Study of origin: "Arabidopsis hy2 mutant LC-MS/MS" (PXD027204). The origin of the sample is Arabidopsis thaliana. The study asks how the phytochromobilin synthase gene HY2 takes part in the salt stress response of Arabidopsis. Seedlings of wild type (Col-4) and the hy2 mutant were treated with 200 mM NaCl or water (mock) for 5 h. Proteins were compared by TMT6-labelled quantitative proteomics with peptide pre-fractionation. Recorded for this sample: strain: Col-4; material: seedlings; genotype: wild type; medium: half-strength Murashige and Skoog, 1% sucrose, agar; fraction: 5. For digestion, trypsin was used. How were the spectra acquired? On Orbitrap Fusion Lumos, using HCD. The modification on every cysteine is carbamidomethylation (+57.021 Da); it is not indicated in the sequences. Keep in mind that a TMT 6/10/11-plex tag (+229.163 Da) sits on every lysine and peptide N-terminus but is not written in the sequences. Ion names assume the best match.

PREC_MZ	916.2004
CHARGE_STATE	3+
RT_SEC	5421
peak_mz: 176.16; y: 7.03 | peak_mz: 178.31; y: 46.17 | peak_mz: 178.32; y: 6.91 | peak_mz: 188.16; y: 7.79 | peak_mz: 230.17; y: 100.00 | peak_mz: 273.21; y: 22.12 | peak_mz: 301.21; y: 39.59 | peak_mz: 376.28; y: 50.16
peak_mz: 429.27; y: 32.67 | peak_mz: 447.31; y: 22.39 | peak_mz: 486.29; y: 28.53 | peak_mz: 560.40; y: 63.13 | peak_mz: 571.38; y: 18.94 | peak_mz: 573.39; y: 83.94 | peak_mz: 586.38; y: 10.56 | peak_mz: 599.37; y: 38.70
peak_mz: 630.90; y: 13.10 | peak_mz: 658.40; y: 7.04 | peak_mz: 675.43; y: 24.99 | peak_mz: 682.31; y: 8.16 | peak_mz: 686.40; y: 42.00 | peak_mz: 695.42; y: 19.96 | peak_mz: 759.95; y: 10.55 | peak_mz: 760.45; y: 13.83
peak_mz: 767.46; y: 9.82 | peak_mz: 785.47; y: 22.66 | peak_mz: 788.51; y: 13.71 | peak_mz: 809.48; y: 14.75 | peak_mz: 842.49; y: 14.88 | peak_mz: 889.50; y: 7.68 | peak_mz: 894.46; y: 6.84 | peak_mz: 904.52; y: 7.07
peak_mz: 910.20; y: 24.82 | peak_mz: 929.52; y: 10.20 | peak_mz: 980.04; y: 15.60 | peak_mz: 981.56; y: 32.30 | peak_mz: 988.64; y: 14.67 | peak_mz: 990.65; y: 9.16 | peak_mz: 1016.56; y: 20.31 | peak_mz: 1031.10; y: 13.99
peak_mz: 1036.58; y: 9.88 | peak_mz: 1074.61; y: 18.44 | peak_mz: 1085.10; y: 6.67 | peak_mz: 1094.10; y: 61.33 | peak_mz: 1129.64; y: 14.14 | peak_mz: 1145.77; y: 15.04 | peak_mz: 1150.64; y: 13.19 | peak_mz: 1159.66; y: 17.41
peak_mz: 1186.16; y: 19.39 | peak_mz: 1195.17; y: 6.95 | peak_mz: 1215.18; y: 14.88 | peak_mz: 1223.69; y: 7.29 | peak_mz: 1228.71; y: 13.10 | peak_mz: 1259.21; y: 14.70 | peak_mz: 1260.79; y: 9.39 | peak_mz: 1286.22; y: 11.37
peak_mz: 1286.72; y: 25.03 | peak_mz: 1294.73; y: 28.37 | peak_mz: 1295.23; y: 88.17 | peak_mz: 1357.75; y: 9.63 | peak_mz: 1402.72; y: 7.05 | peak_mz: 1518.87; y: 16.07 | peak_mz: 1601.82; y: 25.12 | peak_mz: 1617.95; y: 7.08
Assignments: 376.28 y1; 447.31 y2; 560.40 y3; 675.43 y4; 788.51 y5; 1145.77 y6; 573.39 y6^2; 1260.79 y7; 630.90 y7^2; 695.42 y8^2; 1518.87 y9; 759.95 y9^2; 1617.95 y10; 809.48 y10^2; 981.56 y14^2; 1031.10 y15^2; 1074.61 y16^2; 1159.66 y18^2; 1223.69 y19^2; 301.21 b1; 429.27 b2; 486.29 b3; 599.37 b4; 686.40 b5; 785.47 b6; 842.49 b7; 929.52 b8; 1016.56 b9; 1129.64 b10; 1228.71 b11; 1357.75 b12; 1601.82 b14; 980.04 b15^2; 1036.58 b16^2; 1094.10 b17^2; 1150.64 b18^2; 1186.16 b19^2; 658.40 y4-NH3; 1215.18 y19-NH3^2; 767.46 b6-H2O; 1085.10 b17-H2O^2; 273.21 a1; 571.38 a4; 910.20 prec-H2O^3; 586.38 int(DKL); 230.17 tag ion; 760.45 y9^2 isotope
ID: AQGLSVGSSLVEEDKLDLAK 0.99
Mods: only the fixed ones
Chemical formula: C112[13C]12H211N26[15N]3O39
Theoretical neutral mass: 2745.5733 Da
Precursor error: +2.2 ppm
Bond coverage: 19 of 19
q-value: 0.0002